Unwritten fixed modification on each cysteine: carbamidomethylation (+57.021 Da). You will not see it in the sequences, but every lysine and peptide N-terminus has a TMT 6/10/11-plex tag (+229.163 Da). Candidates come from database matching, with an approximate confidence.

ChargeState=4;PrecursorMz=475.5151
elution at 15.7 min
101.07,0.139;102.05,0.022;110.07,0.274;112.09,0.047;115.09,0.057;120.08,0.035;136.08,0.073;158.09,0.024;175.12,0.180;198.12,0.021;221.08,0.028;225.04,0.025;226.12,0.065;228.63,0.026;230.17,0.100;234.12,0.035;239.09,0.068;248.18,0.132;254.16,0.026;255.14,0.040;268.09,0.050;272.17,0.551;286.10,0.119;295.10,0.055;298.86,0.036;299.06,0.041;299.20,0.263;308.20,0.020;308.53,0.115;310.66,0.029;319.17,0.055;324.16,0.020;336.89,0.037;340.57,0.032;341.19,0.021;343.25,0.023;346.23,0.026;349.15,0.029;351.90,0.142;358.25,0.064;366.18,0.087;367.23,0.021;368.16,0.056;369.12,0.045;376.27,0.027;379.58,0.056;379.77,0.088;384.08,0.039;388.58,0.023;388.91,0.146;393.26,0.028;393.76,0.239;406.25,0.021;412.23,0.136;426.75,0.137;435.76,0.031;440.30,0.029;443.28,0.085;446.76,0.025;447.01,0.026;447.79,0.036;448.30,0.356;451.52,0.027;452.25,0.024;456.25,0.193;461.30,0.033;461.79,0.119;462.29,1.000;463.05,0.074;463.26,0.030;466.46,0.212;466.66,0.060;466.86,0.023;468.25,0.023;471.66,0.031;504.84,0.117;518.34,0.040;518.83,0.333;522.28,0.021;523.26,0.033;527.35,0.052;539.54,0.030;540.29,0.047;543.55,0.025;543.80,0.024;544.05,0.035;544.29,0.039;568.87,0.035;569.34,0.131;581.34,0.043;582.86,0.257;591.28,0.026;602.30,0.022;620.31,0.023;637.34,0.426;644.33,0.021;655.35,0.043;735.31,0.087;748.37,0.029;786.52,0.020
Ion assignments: 175.12 y1+ +R, 272.17 y2+ +P, 735.31 y6+, 368.16 y6++, 358.25 b2++ +KQ, 786.52 b3+ +A, 393.76 b3++, 462.29 b4++ +H, 308.53 b4+++, 518.83 b5++ +L, 346.23 b5+++, 582.86 b6++ +Q, 388.91 b6+++, 158.09 y1-NH3+, 254.16 y2-H2O+, 255.14 y2-NH3+, 341.19 y3-H3PO4+, 412.23 y4-H3PO4+, 540.29 y5-H3PO4+, 637.34 y6-H3PO4+, 319.17 y6-H3PO4++, 543.80 y10-H3PO4++, 198.12 int QP-CO, 226.12 int QP, 101.07 immonium Q, 110.07 immonium H, 112.09 immonium R-NH3, 230.17 whole tag
Putative IDs:
1. KQAHLQPQAS(+79.97)PR, 99%
Modified residues: phosphorylation on S10
Formula: C74[13C]8H138N23[15N]2O24P
Theoretical neutral mass: 1898.0293 Da
Matched intensity: 52%
Taxon: Danio rerio
Stretches of unproven order: K1-Q2, P7-S10

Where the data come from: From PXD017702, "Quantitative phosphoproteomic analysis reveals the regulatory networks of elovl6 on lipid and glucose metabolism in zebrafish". Sampled organism(s): Danio rerio. Sample details: material: liver; extract: IMAC phosphopeptide enrichment; tmt mix: wild type and elovl6 knockout livers. Protease for the digest: trypsin. Peptides were fragmented with HCD and the spectra were recorded on Q Exactive Plus.